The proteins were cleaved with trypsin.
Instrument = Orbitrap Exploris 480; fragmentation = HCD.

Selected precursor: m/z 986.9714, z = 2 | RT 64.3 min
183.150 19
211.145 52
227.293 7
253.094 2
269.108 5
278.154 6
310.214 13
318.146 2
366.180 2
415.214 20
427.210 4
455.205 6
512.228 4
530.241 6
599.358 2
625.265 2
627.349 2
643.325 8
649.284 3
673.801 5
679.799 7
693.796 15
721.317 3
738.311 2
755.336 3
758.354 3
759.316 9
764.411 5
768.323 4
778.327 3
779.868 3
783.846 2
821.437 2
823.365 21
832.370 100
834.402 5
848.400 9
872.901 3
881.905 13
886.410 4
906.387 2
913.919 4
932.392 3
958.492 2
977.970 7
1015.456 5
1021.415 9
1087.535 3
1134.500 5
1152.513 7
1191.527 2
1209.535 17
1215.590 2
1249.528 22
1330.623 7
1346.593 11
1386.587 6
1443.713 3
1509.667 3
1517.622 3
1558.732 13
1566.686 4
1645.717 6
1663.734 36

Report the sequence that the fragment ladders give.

In neutral form, the 2+ precursor at m/z 986.9714 has a mass of 1971.928 Da.

We read the y series from the C-terminus, starting from water plus a proton (19.018):
y2 278.154: +259.136 = a gap, perhaps K + M
y3 415.214: +137.060 = H
y4 530.241: +115.027 = D
y5 643.325: +113.084 = L/I
y6 758.354: +115.029 = D
y7 886.410: +128.056 = Q
y8 1015.456: +129.046 = E
y9 1152.513: +137.057 = H
y10 1209.535: +57.022 = G
y11 1346.593: +137.058 = H
y12 1509.667: +163.074 = Y
y13 1566.686: +57.019 = G
y14 1663.734: +97.048 = P
Delta (MH+ - last y): 309.20 = a gap (residues unknown)

b-ion ladder, read starting at the N-terminus, from a single proton (1.007):
b2 211.145: +210.138 = a gap, perhaps L/I + P
b3 310.214: +99.069 = V
b ion 627.349: +317.135 = a gap, perhaps M + W
b ion 764.411: +137.062 = H
b ion 821.437: +57.026 = G
b ion 958.492: +137.055 = H
b ion 1087.535: +129.043 = E
b ion 1215.590: +128.055 = Q
b ion 1330.623: +115.033 = D
b ion 1443.713: +113.090 = L/I
b ion 1558.732: +115.019 = D
MH+ minus water minus the last b ion: 396.19 = a gap (residues unknown)

So far the sequence reads [gap 210.138]VPGYHGHEQDLDH[gap 259.136], with masses in place of the unread parts. Each L may be isoleucine.

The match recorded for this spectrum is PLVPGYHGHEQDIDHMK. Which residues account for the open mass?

210.138 Da is PL, whose residues add up to 210.137.
259.136 Da is MK, whose residues add up to 259.135.
Its calculated mass is 1971.926 Da, and the precursor gives 1971.928.

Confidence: secure, 99%
Assignments: y2 at 278.15; y3 at 415.21; y4 at 530.24; y5 at 643.33; y6 at 758.35; y7 at 886.41; y8 at 1015.46; y9 at 1152.51; y10 at 1209.54; y11 at 1346.59; y11++ at 673.80; y12 at 1509.67; y12++ at 755.34; y13 at 1566.69; y13++ at 783.85; y14 at 1663.73; y14++ at 832.37; y15++ at 881.91; b2 at 211.15; b3 at 310.21; b6 at 627.35; b7 at 764.41; b8 at 821.44; b9 at 958.49; b10 at 1087.54; b11 at 1215.59; b12 at 1330.62; b13 at 1443.71; b14 at 1558.73; b14++ at 779.87; b15++ at 848.40; b16++ at 913.92; y4-H2O at 512.23; y9-H2O at 1134.50; y10-H2O at 1191.53; y14-H2O at 1645.72; y14-H2O++ at 823.37; y15-H2O++ at 872.90; a2 at 183.15; a6 at 599.36; precursor-H2O++ at 977.97; internal DH at 253.09; internal HM at 269.11; internal PGY at 318.15; internal IDH at 366.18; internal PGYH at 455.21; internal PGYHGH at 649.28